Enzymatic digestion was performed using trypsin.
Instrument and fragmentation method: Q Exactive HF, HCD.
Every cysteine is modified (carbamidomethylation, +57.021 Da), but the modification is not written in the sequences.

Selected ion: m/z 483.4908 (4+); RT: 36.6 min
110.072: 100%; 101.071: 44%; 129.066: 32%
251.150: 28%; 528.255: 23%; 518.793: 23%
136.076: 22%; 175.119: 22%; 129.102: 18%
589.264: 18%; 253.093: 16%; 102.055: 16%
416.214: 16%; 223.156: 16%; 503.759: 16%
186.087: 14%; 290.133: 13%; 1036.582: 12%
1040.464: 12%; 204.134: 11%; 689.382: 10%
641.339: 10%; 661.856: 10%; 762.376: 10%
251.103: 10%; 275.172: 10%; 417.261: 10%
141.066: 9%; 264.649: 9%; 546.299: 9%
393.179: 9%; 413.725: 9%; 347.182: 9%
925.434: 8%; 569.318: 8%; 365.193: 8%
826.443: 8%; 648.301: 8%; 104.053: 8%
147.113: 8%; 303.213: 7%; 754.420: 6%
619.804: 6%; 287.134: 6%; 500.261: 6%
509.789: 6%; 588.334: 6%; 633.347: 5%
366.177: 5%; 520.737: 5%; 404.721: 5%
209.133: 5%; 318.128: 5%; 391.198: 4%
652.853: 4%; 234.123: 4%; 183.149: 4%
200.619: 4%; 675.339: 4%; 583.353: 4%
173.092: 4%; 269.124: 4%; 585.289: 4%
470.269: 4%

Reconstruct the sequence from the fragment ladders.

Converting the precursor at m/z 483.4908 (4+) to neutral mass gives 1929.934 Da.

In the y series, reading runs from the C-terminus and begins at water plus a proton (19.018):
y1 175.119: +156.101 = R
y2 303.213: +128.094 = K
y3 417.261: +114.048 = N
y4 546.299: +129.038 = E
y5 675.339: +129.040 = E
y6 762.376: +87.037 = S
y7 925.434: +163.058 = Y
y8 1040.464: +115.030 = D
Beyond the last y ion, up to the whole peptide (MH+): 890.48 = residues not identified by this step

b-ion series, N-terminus onward, starting at 1.007 (a proton):
b2 251.150: +250.143 = possibly H + L/I (order not shown)
b3 365.193: +114.043 = N
b4 528.255: +163.062 = Y
b5 641.339: +113.084 = L/I
b6 754.420: +113.081 = L/I

The complement of y 1040.464 lies 137.06 from b 754.420: H

What the steps support is {250.143}NYLLHDYSEENKR; they leave the rest open. Any L could be I.

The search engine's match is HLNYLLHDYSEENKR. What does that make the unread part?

HL accounts for the 250.143 gap (calc. 250.143).
Whole peptide: calculated 1929.933 Da, measured 1929.934.

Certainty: confident
Peak identities:
  175.119 y1
  303.213 y2
  417.261 y3
  209.133 y3 2+
  546.299 y4
  675.339 y5
  762.376 y6
  925.434 y7
  1040.464 y8
  520.737 y8 2+
  589.264 y9 2+
  393.179 y9 3+
  251.150 b2
  365.193 b3
  528.255 b4
  641.339 b5
  754.420 b6
  503.759 b8 2+
  585.289 b9 2+
  200.619 y3-NH3 2+
  264.649 y4-H2O 2+
  347.182 b3-H2O
  619.804 b10-H2O 2+
  223.156 a2
  500.261 a4
  251.103 int. YS
  253.093 int. HD
  366.177 int. LHD
  391.198 int. LNY
  102.055 E immonium
  110.072 H immonium
  136.076 Y immonium